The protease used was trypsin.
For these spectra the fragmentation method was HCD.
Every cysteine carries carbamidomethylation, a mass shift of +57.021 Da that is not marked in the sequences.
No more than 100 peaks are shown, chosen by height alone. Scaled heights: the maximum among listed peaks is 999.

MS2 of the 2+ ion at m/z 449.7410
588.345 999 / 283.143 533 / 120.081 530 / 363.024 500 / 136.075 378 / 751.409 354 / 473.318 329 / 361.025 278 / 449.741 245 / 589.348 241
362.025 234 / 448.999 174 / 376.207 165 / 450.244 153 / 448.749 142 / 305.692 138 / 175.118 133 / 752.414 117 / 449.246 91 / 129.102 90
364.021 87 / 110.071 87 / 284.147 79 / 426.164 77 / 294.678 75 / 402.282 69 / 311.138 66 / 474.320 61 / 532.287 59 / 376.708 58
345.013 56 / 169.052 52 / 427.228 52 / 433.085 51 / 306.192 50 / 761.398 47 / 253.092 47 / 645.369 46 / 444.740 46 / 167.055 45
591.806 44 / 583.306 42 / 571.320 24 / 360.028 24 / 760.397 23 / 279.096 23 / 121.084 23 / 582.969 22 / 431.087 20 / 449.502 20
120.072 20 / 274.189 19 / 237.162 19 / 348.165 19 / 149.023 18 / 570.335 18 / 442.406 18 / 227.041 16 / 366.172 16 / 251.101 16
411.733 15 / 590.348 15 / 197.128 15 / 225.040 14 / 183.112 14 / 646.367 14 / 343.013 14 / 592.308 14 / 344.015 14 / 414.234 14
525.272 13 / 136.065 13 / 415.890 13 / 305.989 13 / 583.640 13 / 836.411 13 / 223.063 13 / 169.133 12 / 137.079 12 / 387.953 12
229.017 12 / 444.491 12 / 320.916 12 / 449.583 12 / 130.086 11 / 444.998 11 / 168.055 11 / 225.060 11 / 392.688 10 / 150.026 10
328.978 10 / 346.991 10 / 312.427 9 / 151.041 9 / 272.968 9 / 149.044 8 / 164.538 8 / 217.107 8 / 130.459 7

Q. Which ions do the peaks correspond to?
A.
ion	m/z
y1 +R	175.118
y2 +V	274.189
y3 +K	402.282
y4 +A	473.318
y4^2+	237.162
y5 +D	588.345
y5^2+	294.678
y6 +Y	751.409
y6^2+	376.207
b2 +FY	311.138
b3 +D	426.164
y5-H2O	570.335
y5-NH3	571.320
a2	283.143
precursor^2+	449.741
int(YD-CO)	251.101
int(YD)	279.096
int(DAKV)	414.234
Imm-F	120.081
Imm-Y	136.075
Imm-F isotope	121.084
Imm-Y isotope	137.079
a2 isotope	284.147
y6^2+ isotope	376.708
precursor^2+ isotope	450.244
y4 isotope	474.320
y5 isotope	589.348
y5 2nd isotope	590.348
y6 isotope	752.414

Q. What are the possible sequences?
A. FYDAKVR
Assignment confidence: 99%
Other contenders: none found

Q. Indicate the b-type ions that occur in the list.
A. b2 and b3.